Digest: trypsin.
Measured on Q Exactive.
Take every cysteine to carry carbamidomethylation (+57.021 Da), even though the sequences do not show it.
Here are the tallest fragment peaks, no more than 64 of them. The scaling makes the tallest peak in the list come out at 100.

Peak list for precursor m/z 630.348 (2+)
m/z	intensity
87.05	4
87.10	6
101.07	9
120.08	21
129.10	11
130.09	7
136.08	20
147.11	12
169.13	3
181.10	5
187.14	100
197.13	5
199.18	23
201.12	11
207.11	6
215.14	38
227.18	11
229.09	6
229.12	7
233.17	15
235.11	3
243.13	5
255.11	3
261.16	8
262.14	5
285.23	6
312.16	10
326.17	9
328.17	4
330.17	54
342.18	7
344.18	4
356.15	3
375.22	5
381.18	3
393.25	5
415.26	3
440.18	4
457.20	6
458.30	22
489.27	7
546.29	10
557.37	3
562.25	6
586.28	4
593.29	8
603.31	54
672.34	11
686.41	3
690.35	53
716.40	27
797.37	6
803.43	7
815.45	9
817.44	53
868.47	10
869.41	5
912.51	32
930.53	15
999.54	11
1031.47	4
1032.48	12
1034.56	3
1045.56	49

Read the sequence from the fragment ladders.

Converting the precursor at m/z 630.348 (2+) to neutral mass gives 1258.681 Da.

y-ion series, C-terminus onward, starting at 19.018 (water plus a proton):
y1 147.11: +128.09 = K
y2 262.14: +115.03 = D
y3 375.22: +113.08 = L/I
y4 489.27: +114.05 = N
y5 546.29: +57.02 = G
y6 603.31: +57.02 = G
y7 716.40: +113.09 = L/I
y8 817.44: +101.04 = T
y9 930.53: +113.09 = L/I
y10 1045.56: +115.03 = D
Step from the last y ion to MH+: 214.13 = maybe L/I + T; order not shown

The b series is read from the N-terminus and starts from a proton (1.007):
b2 215.14: +214.13 = maybe L/I + T; order not shown
b3 330.17: +115.03 = D

From these steps alone: [gap 214.13]DLTLGGNLDK. Mass does not tell L from I, so L stands for either.

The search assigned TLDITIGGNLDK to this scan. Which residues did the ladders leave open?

The gap of 214.13 is TL, calculated 214.132.
Total: 1258.677 Da calculated, 1258.681 Da from the precursor.

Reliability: very high, 99%
Fragment ions: 87.05 [imm. N] | 129.10 [y1-H2O] | 130.09 [y1-NH3] | 147.11 [y1] | 187.14 [a2] | 197.13 [b2-H2O] | 201.12 [internal-LD-CO] | 215.14 [b2] | 229.09 [internal-GGN] | 229.12 [internal-LD] | 262.14 [y2] | 312.16 [b3-H2O] | 330.17 [b3] | 342.18 [internal-IGGN] | 375.22 [y3] | 489.27 [y4] | 546.29 [y5] | 586.28 [y6-NH3] | 603.31 [y6] | 716.40 [y7] | 817.44 [y8] | 930.53 [y9] | 1045.56 [y10]
Looks chimeric with: LFSPEEVPTIK/2 at m/z 630.35, with 261.16 [b2] | 458.30 [y4] | 557.37 [y5] | 686.41 [y6] | 815.45 [y7] | 912.51 [y8] | 999.54 [y9]